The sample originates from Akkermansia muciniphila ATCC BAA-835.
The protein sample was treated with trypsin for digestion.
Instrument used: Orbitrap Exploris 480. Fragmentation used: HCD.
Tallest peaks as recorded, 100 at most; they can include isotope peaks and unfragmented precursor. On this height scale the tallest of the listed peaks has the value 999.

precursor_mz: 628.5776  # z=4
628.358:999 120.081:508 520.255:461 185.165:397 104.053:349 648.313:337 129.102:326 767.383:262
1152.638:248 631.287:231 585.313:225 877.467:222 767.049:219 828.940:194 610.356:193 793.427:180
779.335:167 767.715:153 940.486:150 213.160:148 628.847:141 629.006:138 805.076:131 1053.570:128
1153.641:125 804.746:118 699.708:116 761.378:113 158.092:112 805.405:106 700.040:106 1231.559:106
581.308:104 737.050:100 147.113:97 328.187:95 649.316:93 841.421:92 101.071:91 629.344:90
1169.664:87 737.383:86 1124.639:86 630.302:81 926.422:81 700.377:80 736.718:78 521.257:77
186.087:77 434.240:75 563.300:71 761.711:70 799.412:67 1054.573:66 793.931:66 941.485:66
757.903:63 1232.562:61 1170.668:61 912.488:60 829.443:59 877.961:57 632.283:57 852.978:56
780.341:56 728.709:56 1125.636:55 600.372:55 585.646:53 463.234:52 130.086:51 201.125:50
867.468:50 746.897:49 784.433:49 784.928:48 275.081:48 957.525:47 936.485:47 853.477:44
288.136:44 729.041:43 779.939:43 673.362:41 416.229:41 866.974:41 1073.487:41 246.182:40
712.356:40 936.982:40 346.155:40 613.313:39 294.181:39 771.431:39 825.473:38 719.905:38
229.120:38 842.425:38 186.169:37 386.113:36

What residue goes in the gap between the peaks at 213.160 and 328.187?
Gap: 115.027 | Match: aspartate (D) | Residue mass: 115.027

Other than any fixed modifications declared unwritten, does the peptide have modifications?
Nope.

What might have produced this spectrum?
VLDILRDNNVKGTFFMQGCNVK
Reliability: 99%
Runners-up: none

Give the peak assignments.
y1 (147.11), y2 (246.18), y4 (463.23), y5 (520.26), y6 (648.31), y8 (926.42), y9 (1073.49), y11 (1231.56), y19 3+ (728.71), y20 3+ (767.05), y21 3+ (804.75), b2 (213.16), b3 (328.19), b9 (1053.57), b10 (1152.64), b13 2+ (719.91), b15 2+ (866.97), y1-H2O (129.10), y1-NH3 (130.09), y6-NH3 (631.29), b14-H2O 2+ (784.43), a2 (185.17), a10 (1124.64), int(QG-CO) (158.09), int(QG) (186.09), int(LD-CO) (201.13), int(LD) (229.12), int(GCN) (275.08), int(KGTF) (434.24), immonium Q (101.07), immonium M (104.05), immonium F (120.08), a2 M+1 (186.17), y5 M+1 (521.26), y6 M+1 (649.32), y19 3+ M+1 (729.04), y20 3+ M+1 (767.38), y20 3+ M+2 (767.72), y21 3+ M+1 (805.08), y21 3+ M+2 (805.41), b15 2+ M+1 (867.47), b9 M+1 (1054.57), a10 M+1 (1125.64), b10 M+1 (1153.64), y11 M+1 (1232.56)

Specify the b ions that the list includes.
b2, b3, b9, b10, b13 and b15.

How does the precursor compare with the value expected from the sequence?
The calculated value is m/z 628.5766, and the resulting error is +1.6 ppm.

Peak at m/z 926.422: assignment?
m/z 926.422 = y8; the last 8 residues (FMQGCNVK), charge 1+.